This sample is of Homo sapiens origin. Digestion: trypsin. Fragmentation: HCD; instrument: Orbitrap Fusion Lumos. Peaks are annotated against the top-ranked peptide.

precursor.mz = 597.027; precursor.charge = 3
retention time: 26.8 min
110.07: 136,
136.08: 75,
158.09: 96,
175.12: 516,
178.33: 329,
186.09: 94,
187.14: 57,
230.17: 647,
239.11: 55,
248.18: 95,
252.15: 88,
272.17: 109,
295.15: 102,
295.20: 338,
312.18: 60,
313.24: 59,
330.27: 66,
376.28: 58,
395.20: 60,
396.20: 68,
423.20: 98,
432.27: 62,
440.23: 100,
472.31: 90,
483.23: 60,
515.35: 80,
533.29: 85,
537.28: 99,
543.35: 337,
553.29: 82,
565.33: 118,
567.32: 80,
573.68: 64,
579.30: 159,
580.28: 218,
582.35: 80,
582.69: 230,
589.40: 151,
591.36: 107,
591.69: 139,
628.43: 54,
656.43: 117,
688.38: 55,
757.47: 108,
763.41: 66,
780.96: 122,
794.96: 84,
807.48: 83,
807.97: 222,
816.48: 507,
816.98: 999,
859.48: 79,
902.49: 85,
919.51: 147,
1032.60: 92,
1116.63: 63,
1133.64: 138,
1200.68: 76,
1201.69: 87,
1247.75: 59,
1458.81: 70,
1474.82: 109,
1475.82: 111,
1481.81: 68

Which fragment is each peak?
158.09 a2, 175.12 y1, 186.09 b2, 230.17 whole tag, 272.17 b3(2+), 295.20 y3(2+), 515.35 a3, 543.35 b3, 567.32 y8(2+), 589.40 y3, 591.36 precursor-NH3(3+), 591.69 precursor-NH3(3+) 13C, 628.43 a4, 656.43 b4, 688.38 internal-TNDK[TMT6plex], 757.47 b5, 902.49 y6-NH3, 919.51 y6, 1032.60 y7, 1116.63 y8-NH3, 1133.64 y8, 1200.68 b9, 1201.69 b9 13C

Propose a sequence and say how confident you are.
1) ANK[TMT6plex]ITITNDK[TMT6plex]GR 99%

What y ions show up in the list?
y1, y3, y6, y7 and y8.

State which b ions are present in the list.
b2, b3, b4, b5 and b9.